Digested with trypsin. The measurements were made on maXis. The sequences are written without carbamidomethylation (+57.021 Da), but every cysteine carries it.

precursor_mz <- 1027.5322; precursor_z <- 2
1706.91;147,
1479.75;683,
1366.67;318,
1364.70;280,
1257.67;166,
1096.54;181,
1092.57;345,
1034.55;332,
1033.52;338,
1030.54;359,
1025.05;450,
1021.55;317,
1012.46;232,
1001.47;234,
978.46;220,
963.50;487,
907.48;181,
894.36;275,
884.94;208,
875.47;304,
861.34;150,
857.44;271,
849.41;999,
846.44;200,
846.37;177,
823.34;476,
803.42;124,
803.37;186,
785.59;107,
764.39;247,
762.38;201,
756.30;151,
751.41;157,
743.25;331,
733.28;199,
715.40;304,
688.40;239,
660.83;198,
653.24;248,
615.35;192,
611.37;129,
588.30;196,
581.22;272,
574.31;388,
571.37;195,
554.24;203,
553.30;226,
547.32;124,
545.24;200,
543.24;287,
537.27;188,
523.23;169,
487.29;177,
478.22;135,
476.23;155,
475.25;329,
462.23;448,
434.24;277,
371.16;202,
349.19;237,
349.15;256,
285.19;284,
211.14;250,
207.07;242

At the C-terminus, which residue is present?
Lysine (K).

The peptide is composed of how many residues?
Peptide length = 19 residues.

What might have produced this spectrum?
AYNILLDAFAISGMVEQAK
Assignment confidence: 99%

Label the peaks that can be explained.
349.15: b3
462.23: b4
475.25: y4
574.31: y5
688.40: b6
762.38: y7
803.42: b7
849.41: y8
857.44: b8-NH3
1021.55: b9
1033.52: y10
1092.57: b10
1366.67: y13
1479.75: y14

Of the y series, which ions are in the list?
y4, y5, y7, y8, y10, y13 and y14.

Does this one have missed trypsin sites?
No missed cleavages.

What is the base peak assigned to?
m/z 849.41 corresponds to y8, i.e. the last 8 residues (SGMVEQAK), charge 1+.